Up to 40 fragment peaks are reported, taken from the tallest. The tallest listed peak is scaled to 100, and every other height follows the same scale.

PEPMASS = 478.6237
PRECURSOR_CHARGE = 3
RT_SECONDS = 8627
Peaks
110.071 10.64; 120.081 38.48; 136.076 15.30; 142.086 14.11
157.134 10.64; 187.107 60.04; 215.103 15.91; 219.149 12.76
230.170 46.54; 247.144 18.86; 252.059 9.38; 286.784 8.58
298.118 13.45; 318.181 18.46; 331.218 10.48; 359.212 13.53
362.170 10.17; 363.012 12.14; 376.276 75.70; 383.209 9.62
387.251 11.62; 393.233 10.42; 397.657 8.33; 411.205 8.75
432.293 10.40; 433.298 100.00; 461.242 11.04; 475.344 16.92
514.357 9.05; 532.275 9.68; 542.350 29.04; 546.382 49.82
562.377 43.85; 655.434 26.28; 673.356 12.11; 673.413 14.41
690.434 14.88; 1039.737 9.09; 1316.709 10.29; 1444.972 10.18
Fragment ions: 376.276 -> y1; 187.107 -> a2; 230.170 -> whole tag; 562.377 -> y3; 120.081 -> immonium F; 318.181 -> int. FVA; 475.344 -> y2; 215.103 -> b2; 690.434 -> y4; 673.413 -> y4-NH3; 461.242 -> b4; 362.170 -> b3; 532.275 -> b5
Sequence: DVFVAIVQSVK(tmt) 0.99
Mods: a TMT 6/10/11-plex tag on K11
Formula: C64[13C]4H113N14[15N]O18
Precursor error: +0.0 ppm
Explained intensity: 45%
Cleavages seen: 8 of 10
Species: Felis catus
Neutral mass: 1432.849 Da

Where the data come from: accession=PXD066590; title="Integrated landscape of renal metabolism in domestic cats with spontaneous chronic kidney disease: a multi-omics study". The sample was prepared from Felis catus. Sample conditions: material: kidney medulla. The proteins had been digested by trypsin. Instrument of acquisition: Orbitrap Fusion Lumos.